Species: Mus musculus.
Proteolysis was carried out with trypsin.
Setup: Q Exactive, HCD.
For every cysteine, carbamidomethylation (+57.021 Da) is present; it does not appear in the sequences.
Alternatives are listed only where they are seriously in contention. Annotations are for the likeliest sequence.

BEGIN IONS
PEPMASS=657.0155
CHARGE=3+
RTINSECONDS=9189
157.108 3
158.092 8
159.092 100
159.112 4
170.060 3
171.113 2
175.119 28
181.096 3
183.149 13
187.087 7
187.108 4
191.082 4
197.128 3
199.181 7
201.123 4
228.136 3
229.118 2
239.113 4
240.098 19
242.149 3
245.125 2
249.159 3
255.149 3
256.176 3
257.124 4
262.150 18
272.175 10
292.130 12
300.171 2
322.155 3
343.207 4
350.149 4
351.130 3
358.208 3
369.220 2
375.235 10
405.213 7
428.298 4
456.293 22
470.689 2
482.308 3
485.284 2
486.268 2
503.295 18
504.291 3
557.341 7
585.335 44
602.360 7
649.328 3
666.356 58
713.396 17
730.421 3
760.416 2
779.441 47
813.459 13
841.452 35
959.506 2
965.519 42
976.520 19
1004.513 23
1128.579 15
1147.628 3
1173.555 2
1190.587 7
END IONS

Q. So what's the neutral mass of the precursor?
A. The expression (m/z − 1.00728) × 3 evaluates to 1968.025 Da.

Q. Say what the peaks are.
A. 159.092 (imm W) | 666.356 (y5) | 779.441 (y6) | 585.335 (b5) | 965.519 (y7) | 841.452 (b7) | 175.119 (y1) | 1004.513 (b8) | 456.293 (b4) | 976.520 (a8) | 503.295 (y4) | 262.150 (y2) | 713.396 (b6) | 1128.579 (y8) | 813.459 (a7) | 292.130 (int(QY)) | 375.235 (y3) | 272.175 (int(WL-CO)) | 158.092 (y1-NH3) | 405.213 (int(LYQ)) | 1190.587 (b9) | 557.341 (a5) | 350.149 (int(YW)) | 343.207 (b3) | 257.124 (int(QQ)) | 428.298 (a4) | 201.123 (int(SL)) | 187.108 (int(VS)) | 159.112 (int(VS-CO)) | 649.328 (y5-NH3) | 242.149 (int(QL)) | 358.208 (y3-NH3) | 157.108 (y1-H2O) | 256.176 (b2) | 322.155 (int(YW-CO)) | 245.125 (y2-NH3) | 300.171 (int(WL)) | 486.268 (y4-NH3) | 485.284 (y4-H2O)

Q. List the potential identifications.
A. RVSLEQQYWLYQLSR
Posterior probability: 99%
Not ruled out: none

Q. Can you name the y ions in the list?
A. y1, y2, y3, y4, y5, y6, y7 and y8.

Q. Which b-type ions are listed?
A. b2, b3, b4, b5, b6, b7, b8 and b9.

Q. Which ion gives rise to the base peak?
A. m/z 159.092 is labelled imm W, which refers to the immonium ion of tryptophan.